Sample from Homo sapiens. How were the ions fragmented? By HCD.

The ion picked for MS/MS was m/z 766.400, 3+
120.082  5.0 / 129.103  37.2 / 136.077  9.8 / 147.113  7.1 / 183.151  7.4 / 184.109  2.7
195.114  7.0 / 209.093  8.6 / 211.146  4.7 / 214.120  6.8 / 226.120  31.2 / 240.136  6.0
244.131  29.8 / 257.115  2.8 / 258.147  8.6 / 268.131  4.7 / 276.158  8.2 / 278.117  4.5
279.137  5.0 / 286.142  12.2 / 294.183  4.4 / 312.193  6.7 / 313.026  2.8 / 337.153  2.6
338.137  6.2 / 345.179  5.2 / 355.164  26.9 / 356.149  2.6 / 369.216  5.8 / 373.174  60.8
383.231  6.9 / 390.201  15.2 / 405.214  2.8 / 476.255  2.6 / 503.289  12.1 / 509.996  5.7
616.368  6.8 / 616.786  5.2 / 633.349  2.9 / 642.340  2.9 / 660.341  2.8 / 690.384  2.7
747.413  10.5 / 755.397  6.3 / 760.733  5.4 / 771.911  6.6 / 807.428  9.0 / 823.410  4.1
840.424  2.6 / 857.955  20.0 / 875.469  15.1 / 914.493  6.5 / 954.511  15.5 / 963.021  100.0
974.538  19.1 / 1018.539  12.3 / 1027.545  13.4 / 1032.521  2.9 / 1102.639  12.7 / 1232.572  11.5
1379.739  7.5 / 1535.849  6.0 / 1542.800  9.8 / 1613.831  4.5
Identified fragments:
294.183: y2 +KF
974.538: y7
1102.639: y8 +K
633.349: y9(2+) +Y
1379.739: y10 +N
690.384: y10(2+)
1542.800: y11 +Y
771.911: y11(2+)
1613.831: y12 +A
807.428: y12(2+)
857.955: y13(2+) +T
914.493: y14(2+) +L
963.021: y15(2+) +P
1027.545: y16(2+) +E
244.131: b2 +DK
373.174: b3 +E
755.397: b7
1032.521: b9 +YN
954.511: y15-NH3(2+)
1018.539: y16-H2O(2+)
226.120: b2-H2O
355.164: b3-H2O
356.149: b3-NH3
345.179: a3
760.733: precursor-NH3(3+)
183.151: internal-PL-CO
211.146: internal-PL
240.136: internal-KE-H2O
258.147: internal-KE
278.117: internal-YN
312.193: internal-PLT
383.231: internal-PLTA
660.341: internal-PLTAYN
120.082: Imm-F
136.077: Imm-Y
Putative peptide: DKEPLTAYNYKKQMHRKF, probability 90%
Chemical formula: C104H161N29O28S
Protein: Multiple inositol polyphosphate phosphatase 1 (MINPP1, Q9UNW1)
Residues: 386-403
Protein's organism: Homo sapiens
Observed mass: 2296.178 Da